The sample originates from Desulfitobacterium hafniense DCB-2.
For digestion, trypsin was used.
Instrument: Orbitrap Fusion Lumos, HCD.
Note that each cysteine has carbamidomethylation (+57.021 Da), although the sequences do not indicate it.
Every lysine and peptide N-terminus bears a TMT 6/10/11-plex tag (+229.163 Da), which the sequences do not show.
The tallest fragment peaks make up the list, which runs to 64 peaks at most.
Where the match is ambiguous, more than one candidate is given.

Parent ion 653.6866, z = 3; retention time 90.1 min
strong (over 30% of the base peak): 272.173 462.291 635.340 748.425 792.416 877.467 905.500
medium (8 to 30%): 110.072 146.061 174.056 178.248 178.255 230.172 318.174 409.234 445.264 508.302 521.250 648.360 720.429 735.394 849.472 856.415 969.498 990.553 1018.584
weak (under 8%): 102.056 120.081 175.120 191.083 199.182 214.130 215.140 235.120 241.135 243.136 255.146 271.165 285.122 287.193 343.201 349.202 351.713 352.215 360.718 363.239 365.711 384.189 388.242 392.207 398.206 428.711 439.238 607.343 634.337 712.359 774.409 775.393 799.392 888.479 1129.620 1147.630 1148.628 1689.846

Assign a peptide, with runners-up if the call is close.
  GTGW(kyn)IEILGSGM(ox)VHPR [highly likely, 90%]

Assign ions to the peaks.
102.056: immonium E | 110.072: immonium H | 175.120: y1+ | 215.140: internal IE-CO | 230.172: whole tag | 235.120: internal HP | 243.136: internal IE | 255.146: y2-NH3+ | 272.173: y2+ | 287.193: b1+ | 388.242: b2+ | 392.207: y3-NH3+ | 409.234: y3+ | 428.711: y8++ | 445.264: b3+ | 508.302: y4+ | 607.343: a4+ | 635.340: b4+ | 648.360: y6-CH4SO+ | 712.359: y6+ | 720.429: a5+ | 735.394: y7-CH4SO+ | 748.425: b5+ | 792.416: y8-CH4SO+ | 799.392: y7+ | 849.472: a6+ | 856.415: y8+ | 877.467: b6+ | 905.500: y9-CH4SO+ | 969.498: y9+ | 990.553: b7+ | 1018.584: y10-CH4SO+ | 1147.630: y11-CH4SO+ | 1148.628: y11-CH4SO+ 13C

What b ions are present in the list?
b1, b2, b3, b4, b5, b6 and b7.

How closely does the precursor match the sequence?
+6.8 ppm, based on a calculated m/z of 653.6822.

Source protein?
Phenylalanine--tRNA ligase alpha subunit (pheS, B8G0L8), residues 277 to 292.